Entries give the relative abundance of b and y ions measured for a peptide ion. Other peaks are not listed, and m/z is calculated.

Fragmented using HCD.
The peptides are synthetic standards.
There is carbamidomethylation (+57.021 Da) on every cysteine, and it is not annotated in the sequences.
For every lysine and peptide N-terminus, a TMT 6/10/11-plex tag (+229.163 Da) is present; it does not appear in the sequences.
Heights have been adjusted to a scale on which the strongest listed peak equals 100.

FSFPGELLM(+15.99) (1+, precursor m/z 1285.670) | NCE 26
377.239 = 9 [b1]
464.271 = 14 [b2]
611.339 = 76 [b3]
675.338 = 49 [y6]
708.392 = 3 [b4]
765.413 = 6 [b5]
822.407 = 9 [y7]
894.456 = 51 [b6]
909.439 = 7 [y8]
1007.540 = 56 [b7]
1120.624 = 100 [b8]

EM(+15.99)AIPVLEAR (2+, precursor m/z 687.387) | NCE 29
175.119 = 22 [y1]
246.156 = 100 [y2]
359.213 = 20 [b1]
375.199 = 2 [y3]
506.248 = 5 [b2]
577.285 = 10 [b3]
684.404 = 35 [y6]
690.369 = 62 [b4]
797.488 = 6 [y7]
868.525 = 13 [y8]
886.491 = 12 [b6]
999.575 = 9 [b7]
1015.560 = 10 [y9]
1128.617 = 41 [b8]
1199.654 = 8 [b9]

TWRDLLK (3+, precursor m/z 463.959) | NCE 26
245.184 = 7 [y2++]
331.218 = 6 [b1]
337.203 = 31 [b3++]
376.276 = 87 [y1]
394.716 = 100 [b4++]
451.258 = 15 [b5++]
489.360 = 69 [y2]
507.800 = 22 [b6++]
517.297 = 37 [b2]
530.329 = 8 [y6++]
602.444 = 41 [y3]
717.471 = 22 [y4]
788.425 = 1 [b4]

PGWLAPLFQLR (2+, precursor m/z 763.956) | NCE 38
175.119 = 100 [y1]
288.203 = 13 [y2]
327.223 = 4 [b1]
384.244 = 53 [b2]
416.262 = 9 [y3]
563.330 = 7 [y4]
570.324 = 68 [b3]
572.337 = 4 [y9++]
676.414 = 2 [y5]
683.408 = 59 [b4]
754.445 = 91 [b5]
773.467 = 37 [y6]
844.504 = 31 [y7]
851.498 = 4 [b6]
957.588 = 24 [y8]
964.582 = 23 [b7]
1111.650 = 10 [b8]
1143.667 = 7 [y9]
1200.689 = 11 [y10]
1239.709 = 6 [b9]

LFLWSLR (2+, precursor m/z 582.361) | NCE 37
175.119 = 100 [y1]
288.203 = 9 [y2]
343.254 = 43 [b1]
375.235 = 8 [y3]
490.323 = 48 [b2]
561.314 = 16 [y4]
603.407 = 80 [b3]
674.398 = 18 [y5]
789.486 = 38 [b4]
821.467 = 53 [y6]
876.518 = 53 [b5]
989.602 = 14 [b6]

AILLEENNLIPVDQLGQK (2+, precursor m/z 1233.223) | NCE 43
301.207 = 89 [b1]
376.276 = 31 [y1]
414.291 = 100 [b2]
504.334 = 9 [y2]
527.375 = 82 [b3]
561.356 = 41 [y3]
640.460 = 41 [b4]
674.440 = 14 [y4]
769.502 = 34 [b5]
802.498 = 16 [y5]
898.545 = 17 [b6]
917.525 = 9 [y6]
1012.588 = 15 [b7]
1016.594 = 3 [y7]
1113.646 = 35 [y8]
1126.631 = 20 [b8]
1239.715 = 8 [b9]

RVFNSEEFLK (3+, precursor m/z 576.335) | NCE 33
193.639 = 5 [b1++]
243.174 = 2 [b2++]
245.184 = 5 [y2++]
316.708 = 4 [b3++]
318.718 = 4 [y3++]
373.729 = 10 [b4++]
376.276 = 92 [y1]
383.239 = 1 [y4++]
386.271 = 3 [b1]
417.245 = 9 [b5++]
481.766 = 52 [b6++]
489.360 = 75 [y2]
546.288 = 100 [b7++]
619.822 = 47 [b8++]
632.408 = 2 [b3]
636.428 = 54 [y3]
676.364 = 13 [b9++]
746.451 = 3 [b4]
765.471 = 31 [y4]
833.483 = 2 [b5]
894.513 = 5 [y5]
962.526 = 5 [b6]
981.545 = 3 [y6]
1091.568 = 10 [b7]
1095.588 = 1 [y7]
1238.637 = 4 [b8]
1351.721 = 2 [b9]

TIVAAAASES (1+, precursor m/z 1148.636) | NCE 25
331.218 = 12 [b1]
444.302 = 36 [b2]
535.236 = 1 [y6]
543.370 = 65 [b3]
606.273 = 1 [y7]
614.407 = 69 [b4]
685.445 = 84 [b5]
705.341 = 2 [y8]
756.482 = 100 [b6]
818.425 = 1 [y9]
827.519 = 96 [b7]
914.551 = 41 [b8]
1043.593 = 46 [b9]

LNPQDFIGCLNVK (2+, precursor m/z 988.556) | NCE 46
343.254 = 100 [b1]
376.276 = 57 [y1]
457.297 = 73 [b2]
475.344 = 17 [y2]
554.350 = 5 [b3]
589.387 = 10 [y3]
682.409 = 5 [b4]
702.471 = 4 [y4]
797.435 = 32 [b5]
862.502 = 2 [y5]
919.523 = 4 [y6]
944.504 = 6 [b6]
1057.588 = 1 [b7]

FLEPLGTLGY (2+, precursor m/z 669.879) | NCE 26
182.081 = 15 [y1]
239.103 = 22 [y2]
352.187 = 16 [y3]
377.239 = 2 [b1]
453.234 = 2 [y4]
490.323 = 6 [b2]
510.256 = 3 [y5]
619.365 = 77 [b3]
716.418 = 7 [b4]
720.393 = 10 [y7]
829.502 = 52 [b5]
886.524 = 45 [b6]
987.571 = 100 [b7]
1100.655 = 18 [b8]
1157.677 = 13 [b9]

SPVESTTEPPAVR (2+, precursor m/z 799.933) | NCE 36
175.119 = 20 [y1]
274.187 = 2 [y2]
317.202 = 48 [b1]
345.224 = 1 [y3]
442.277 = 3 [y4]
513.323 = 7 [b3]
539.330 = 100 [y5]
641.836 = 1 [y12++]
642.366 = 13 [b4]
668.373 = 3 [y6]
729.398 = 5 [b5]
769.420 = 4 [y7]
830.446 = 5 [b6]
870.468 = 3 [y8]
931.493 = 5 [b7]
957.500 = 9 [y9]
1060.536 = 19 [b8]
1086.543 = 6 [y10]
1185.611 = 3 [y11]
1282.664 = 14 [y12]
1424.747 = 1 [b12]

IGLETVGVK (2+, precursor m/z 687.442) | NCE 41
343.254 = 78 [b1]
376.276 = 100 [y1]
400.276 = 62 [b2]
475.344 = 21 [y2]
513.360 = 41 [b3]
532.366 = 95 [y3]
631.434 = 33 [y4]
642.402 = 68 [b4]
732.482 = 36 [y5]
743.450 = 64 [b5]
842.518 = 25 [b6]
861.524 = 23 [y6]
899.540 = 42 [b7]
974.608 = 5 [y7]
998.608 = 16 [b8]
1031.630 = 39 [y8]

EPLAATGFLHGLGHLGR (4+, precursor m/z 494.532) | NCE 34
175.119 = 8 [y1]
232.140 = 16 [y2]
241.645 = 5 [y4++]
270.156 = 4 [y5++]
282.828 = 4 [y8+++]
320.523 = 3 [y9+++]
326.698 = 1 [y6++]
345.224 = 17 [y3]
355.209 = 10 [y7++]
359.213 = 100 [b1]
369.545 = 3 [y10+++]
388.553 = 6 [y11+++]
422.235 = 13 [y12+++]
423.738 = 76 [y8++]
445.914 = 1 [y13+++]
456.266 = 82 [b2]
480.280 = 17 [y9++]
482.283 = 6 [y4]
539.305 = 20 [y5]
553.815 = 7 [y10++]
569.350 = 69 [b3]
582.325 = 26 [y11++]
632.849 = 22 [y12++]
633.856 = 8 [b10++]
640.387 = 45 [b4]
652.389 = 8 [y6]
668.368 = 14 [y13++]
703.886 = 9 [y14++]
709.410 = 39 [y7]
711.424 = 16 [b5]
846.469 = 20 [y8]
869.493 = 2 [b7]
959.553 = 5 [y9]
1163.643 = 1 [y11]